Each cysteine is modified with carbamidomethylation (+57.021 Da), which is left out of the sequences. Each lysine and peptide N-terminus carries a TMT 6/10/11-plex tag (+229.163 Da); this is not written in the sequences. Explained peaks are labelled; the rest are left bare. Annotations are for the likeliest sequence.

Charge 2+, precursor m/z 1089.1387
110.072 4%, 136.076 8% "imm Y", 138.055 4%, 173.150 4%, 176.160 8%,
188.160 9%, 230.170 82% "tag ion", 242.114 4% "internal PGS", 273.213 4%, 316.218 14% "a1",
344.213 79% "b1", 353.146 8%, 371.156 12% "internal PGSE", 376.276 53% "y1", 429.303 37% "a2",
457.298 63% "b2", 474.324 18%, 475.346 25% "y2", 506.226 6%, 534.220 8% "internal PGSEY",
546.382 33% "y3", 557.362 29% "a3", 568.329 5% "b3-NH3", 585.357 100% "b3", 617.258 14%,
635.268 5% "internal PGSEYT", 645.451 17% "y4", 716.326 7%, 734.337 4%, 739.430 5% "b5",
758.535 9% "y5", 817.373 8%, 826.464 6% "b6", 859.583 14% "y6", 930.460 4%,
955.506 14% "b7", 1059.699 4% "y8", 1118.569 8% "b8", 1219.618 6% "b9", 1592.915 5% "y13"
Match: NLQPGSEYTVTLVAVK
Estimated confidence: confident
Theoretical neutral mass: 2176.2509 Da
Bond coverage: 14 of 15
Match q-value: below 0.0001
Protein match: Fibronectin (Fn1, P11276)
Protein positions: 1054-1069
Organism: Mus musculus
Measured neutral mass: 2176.263 Da
Order not shown by the fragments: P4-G5

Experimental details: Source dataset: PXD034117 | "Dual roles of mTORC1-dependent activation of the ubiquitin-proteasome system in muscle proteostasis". This sample is of Mus musculus origin. Sample conditions: material: skeletal muscle. Peptides were produced with trypsin as the protease. The instrument in this experiment was Q Exactive HF.